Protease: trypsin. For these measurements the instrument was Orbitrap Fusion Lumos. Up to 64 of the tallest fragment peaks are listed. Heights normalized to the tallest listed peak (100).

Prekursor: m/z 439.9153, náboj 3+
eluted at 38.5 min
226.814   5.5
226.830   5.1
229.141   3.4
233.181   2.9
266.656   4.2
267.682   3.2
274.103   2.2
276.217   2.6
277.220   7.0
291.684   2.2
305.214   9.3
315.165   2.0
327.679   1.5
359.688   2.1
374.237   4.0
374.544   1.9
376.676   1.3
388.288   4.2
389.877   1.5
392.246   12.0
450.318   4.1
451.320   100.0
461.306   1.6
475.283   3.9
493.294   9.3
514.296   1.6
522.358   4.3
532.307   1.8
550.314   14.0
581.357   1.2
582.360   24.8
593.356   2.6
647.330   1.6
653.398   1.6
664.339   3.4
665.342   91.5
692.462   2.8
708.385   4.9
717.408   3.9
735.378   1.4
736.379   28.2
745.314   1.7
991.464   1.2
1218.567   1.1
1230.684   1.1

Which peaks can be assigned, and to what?
- y1, 451.320
- y2, 582.360
- y2++, 291.684
- y3, 653.398
- b1, 392.246
- b2, 493.294
- b3, 550.314
- b4, 665.342
- b5, 736.379
- b2-H2O, 475.283
- b3-H2O, 532.307
- b4-H2O, 647.330
- a5, 708.385
- TGD internal, 274.103
- cleaved tag, 305.214

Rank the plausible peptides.
(tmtpro)-STGDAMK(tmtpro)
Confidence: almost certain

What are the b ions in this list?
b1, b2, b3, b4 and b5.